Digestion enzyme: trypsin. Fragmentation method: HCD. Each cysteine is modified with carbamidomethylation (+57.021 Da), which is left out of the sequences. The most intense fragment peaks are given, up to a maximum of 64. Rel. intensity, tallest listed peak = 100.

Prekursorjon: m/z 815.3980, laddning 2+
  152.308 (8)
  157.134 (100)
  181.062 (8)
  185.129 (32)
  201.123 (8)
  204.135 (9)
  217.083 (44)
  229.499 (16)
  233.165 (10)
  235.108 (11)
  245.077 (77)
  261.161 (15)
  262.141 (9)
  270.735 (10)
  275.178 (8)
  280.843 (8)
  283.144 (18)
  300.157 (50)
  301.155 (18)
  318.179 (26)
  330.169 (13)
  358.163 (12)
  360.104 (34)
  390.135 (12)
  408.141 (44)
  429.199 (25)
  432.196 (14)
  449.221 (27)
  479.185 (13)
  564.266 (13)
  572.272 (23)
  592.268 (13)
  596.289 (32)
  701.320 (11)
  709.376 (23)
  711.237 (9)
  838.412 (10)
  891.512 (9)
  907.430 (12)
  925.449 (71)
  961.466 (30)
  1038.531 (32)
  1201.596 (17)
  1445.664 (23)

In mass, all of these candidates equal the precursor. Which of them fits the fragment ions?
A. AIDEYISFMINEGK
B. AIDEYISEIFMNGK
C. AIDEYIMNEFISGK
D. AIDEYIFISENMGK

AIDEYISEIFMNGK, option B. Ion matches (b and y): 10 for A, 14 for B, 9 for C and 10 for D.

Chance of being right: 0.99
Labelled peaks:
- a2, 157.134
- b2, 185.129
- internal IS, 201.123
- y2, 204.135
- internal SE, 217.083
- internal IF-CO, 233.165
- internal IF, 261.161
- b3, 300.157
- y3-NH3, 301.155
- y3, 318.179
- internal ISE, 330.169
- internal IDE, 358.163
- internal DEY, 408.141
- b4, 429.199
- y4-NH3, 432.196
- y4, 449.221
- a5, 564.266
- b5, 592.268
- y5, 596.289
- y6, 709.376
- y7, 838.412
- y8-H2O, 907.430
- y8, 925.449
- y9, 1038.531
- y10, 1201.596
- y12, 1445.664
Probable second peptide in the scan: DEDFYFLEFYDK, charge 2, m/z 815.86; its peaks: b2 245.077, y2 262.141, b3 360.104, y4 572.272, y5 701.320, y7 961.466